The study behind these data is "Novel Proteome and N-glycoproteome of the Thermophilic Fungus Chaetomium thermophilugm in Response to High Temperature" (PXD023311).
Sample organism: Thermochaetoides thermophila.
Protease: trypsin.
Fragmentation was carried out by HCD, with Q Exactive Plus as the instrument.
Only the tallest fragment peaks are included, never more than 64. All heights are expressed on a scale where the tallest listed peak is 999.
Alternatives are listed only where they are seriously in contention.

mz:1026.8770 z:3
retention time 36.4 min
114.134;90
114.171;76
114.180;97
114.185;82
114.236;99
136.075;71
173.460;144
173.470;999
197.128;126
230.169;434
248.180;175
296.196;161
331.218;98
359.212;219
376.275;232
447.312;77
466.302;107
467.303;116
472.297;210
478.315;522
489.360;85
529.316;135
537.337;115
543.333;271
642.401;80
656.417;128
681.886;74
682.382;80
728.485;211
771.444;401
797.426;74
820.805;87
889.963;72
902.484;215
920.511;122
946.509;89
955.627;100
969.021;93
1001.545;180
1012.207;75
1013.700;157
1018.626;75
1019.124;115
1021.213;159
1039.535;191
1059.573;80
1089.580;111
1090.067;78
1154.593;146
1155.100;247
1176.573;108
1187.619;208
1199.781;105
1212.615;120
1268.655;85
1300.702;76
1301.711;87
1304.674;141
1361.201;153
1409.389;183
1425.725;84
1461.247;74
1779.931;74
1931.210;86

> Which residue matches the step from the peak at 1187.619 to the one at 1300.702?
The distance between the peaks is 113.083, which fits the residue mass of leucine or isoleucine (L/I), 113.084.

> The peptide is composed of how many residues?
A total of 23 residues.

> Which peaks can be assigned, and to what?
376.275,y1
447.312,y2
728.485,y5
955.627,y7
478.315,y7++
681.886,y10++
889.963,y13++
946.509,y14++
1039.535,y16++
1154.593,y18++
1268.655,y20++
359.212,b1
472.297,b2
543.333,b3
656.417,b4
771.444,b5
902.484,b6
1001.545,b7
1187.619,b9
1300.702,b10
331.218,a1
136.075,immonium Y
230.169,tag ion
682.382,y10++ isotope
1155.100,y18++ isotope
1301.711,b10 isotope

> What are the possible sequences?
[TMT6plex]-ELALDMVGEIWTEYEDARPLAAK[TMT6plex] (99%)

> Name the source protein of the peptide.
Putative cleavage and polyadenylation protein (CTHT_0073250, G0SHT0, Chaetomium thermophilum), residues 711 to 733.